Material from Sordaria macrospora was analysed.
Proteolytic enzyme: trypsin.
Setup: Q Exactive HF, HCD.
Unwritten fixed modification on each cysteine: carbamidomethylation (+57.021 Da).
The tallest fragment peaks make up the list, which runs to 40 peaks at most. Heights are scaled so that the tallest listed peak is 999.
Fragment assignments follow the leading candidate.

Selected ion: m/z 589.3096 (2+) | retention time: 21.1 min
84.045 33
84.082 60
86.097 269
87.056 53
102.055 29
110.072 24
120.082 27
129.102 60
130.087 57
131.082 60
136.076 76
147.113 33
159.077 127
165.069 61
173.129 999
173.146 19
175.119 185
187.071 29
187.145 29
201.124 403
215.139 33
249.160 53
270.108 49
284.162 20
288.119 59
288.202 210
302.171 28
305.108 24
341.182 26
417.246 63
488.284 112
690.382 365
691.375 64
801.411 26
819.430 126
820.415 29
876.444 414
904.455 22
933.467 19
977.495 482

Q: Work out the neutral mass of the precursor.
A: 1176.605 Da, which is the difference m/z − 1.00728 multiplied by 2.

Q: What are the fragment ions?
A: 175.119: y(1) +R | 288.202: y(2) +I | 417.246: y(3) +E | 488.284: y(4) +A | 690.382: y(6) +TT | 819.430: y(7) +E | 876.444: y(8) +G | 977.495: y(9) +T | 201.124: b(2) +SL | 302.171: b(3) +T | 801.411: y(7)-H2O | 284.162: b(3)-H2O | 341.182: b(4)-H2O | 173.129: a(2) | 131.082: internal TG-CO | 159.077: internal TG | 187.071: internal GE | 187.145: internal LT-CO | 215.139: internal LT | 270.108: internal TGE-H2O | 288.119: internal TGE | 84.045: imm(E-H2O) | 86.097: imm(L/I) | 102.055: imm(E)

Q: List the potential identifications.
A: SLTGETTAEIR, secure

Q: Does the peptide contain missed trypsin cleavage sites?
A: There are none.

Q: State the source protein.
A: Uncharacterized protein (SMACR_08662, A0A8S8ZLD6), residues 241 to 251.